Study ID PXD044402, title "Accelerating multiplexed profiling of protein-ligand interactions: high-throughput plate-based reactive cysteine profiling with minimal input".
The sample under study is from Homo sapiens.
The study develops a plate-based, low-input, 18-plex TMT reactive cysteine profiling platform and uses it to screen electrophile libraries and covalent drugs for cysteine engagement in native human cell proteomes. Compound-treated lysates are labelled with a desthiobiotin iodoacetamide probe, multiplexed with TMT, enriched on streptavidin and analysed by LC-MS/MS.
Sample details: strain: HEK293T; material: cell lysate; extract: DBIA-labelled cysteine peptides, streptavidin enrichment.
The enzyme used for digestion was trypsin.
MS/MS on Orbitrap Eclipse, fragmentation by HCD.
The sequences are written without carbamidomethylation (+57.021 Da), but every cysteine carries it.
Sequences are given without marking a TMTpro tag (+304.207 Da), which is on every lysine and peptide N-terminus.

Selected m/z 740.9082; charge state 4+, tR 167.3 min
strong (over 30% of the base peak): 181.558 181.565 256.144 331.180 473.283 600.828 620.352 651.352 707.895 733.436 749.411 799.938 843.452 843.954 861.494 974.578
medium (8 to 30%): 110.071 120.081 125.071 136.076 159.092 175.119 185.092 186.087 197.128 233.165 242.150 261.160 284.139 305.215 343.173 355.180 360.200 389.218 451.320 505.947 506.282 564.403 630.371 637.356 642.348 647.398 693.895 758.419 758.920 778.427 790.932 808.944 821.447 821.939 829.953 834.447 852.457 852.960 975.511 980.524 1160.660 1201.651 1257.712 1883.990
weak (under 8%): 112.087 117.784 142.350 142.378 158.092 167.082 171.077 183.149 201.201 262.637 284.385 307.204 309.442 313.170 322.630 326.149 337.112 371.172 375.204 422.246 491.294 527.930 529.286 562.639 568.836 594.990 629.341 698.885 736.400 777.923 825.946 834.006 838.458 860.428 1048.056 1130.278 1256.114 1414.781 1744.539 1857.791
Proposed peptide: WRPPPFDTLTTSPWLQLFINAR, 0.99
Modifications: only the fixed ones | Precursor mass error: +0.1 ppm | Source protein: Phosphoribosylformylglycinamidine synthase (PFAS, O15067) | Species: Homo sapiens | Cleavage: one end was not made by the enzyme
Fragment assignments: 112.087 (immonium R-NH3), 120.081 (immonium F), 158.092 (y1-NH3), 159.092 (immonium W), 167.082 (int. SP-H2O), 175.119 (y1), 185.092 (int. SP), 186.087 (int. NA), 233.165 (int. LF-CO), 242.150 (int. LQ), 256.144 (int. PW-CO), 261.160 (int. LF), 284.139 (int. PW), 305.215 (tag ion), 343.173 (y3-NH3), 360.200 (y3), 371.172 (int. SPW), 375.204 (int. FIN), 389.218 (int. QLF), 473.283 (y4), 491.294 (b1), 600.828 (b7(2+)), 620.352 (y5), 630.371 (b2-NH3), 642.348 (b8-H2O(2+)), 647.398 (b2), 651.352 (b8(2+)), 698.885 (b9-H2O(2+)), 707.895 (b9(2+)), 733.436 (y6), 736.400 (precursor-H2O(4+)), 749.411 (b10-H2O(2+)), 758.419 (b10(2+)), 758.920 (b10(2+)+i), 799.938 (b11-H2O(2+)), 808.944 (b11(2+)), 843.452 (b12-H2O(2+)), 843.954 (b12-H2O(2+)+i), 852.457 (b12(2+)), 852.960 (b12(2+)+i), 861.494 (y7), 974.578 (y8), 1160.660 (y9), 1257.712 (y10), 1414.781 (b9)